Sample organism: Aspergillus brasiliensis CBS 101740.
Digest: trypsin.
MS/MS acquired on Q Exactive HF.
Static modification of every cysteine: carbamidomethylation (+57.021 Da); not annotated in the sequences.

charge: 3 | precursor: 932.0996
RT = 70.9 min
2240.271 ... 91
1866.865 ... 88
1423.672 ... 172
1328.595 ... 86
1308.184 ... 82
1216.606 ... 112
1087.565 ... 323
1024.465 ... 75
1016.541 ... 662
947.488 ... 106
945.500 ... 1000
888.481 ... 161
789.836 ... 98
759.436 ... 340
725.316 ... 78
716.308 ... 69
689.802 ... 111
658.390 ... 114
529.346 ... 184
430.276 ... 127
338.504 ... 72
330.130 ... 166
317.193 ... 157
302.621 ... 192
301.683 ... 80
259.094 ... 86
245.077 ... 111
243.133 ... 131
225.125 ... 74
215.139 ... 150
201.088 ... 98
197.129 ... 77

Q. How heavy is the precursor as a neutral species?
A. 2793.277 Da; that is (m/z − 1.00728) times 3.

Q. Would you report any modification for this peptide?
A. Modifications to report: none.

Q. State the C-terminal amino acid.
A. R, that is, arginine.

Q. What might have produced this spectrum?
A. ELETFQKEEDEAEEAAGETEVLAAR [99%]

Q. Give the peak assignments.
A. 201.088 is internal EA | 215.139 is a2 | 225.125 is b2-H2O | 243.133 is b2 | 245.077 is internal ED | 259.094 is internal EE | 317.193 is y3 | 330.130 is internal EAE | 430.276 is y4 | 529.346 is y5 | 658.390 is y6 | 689.802 is b11++ | 716.308 is b12-H2O++ | 725.316 is b12++ | 759.436 is y7 | 789.836 is b13++ | 888.481 is y8 | 945.500 is y9 | 1016.541 is y10 | 1087.565 is y11 | 1216.606 is y12

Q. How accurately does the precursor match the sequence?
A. The error is -2.1 ppm, given a calculated m/z of 932.1016.

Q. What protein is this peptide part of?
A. PCI domain-containing protein (ASPBRDRAFT_190948, A0A1L9V1I8), residues 112 to 136.

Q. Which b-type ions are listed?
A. b2, b11, b12 and b13.

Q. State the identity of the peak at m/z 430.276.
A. The ion observed at m/z 430.276 is y4. It represents the last 4 residues (LAAR), charge 1+.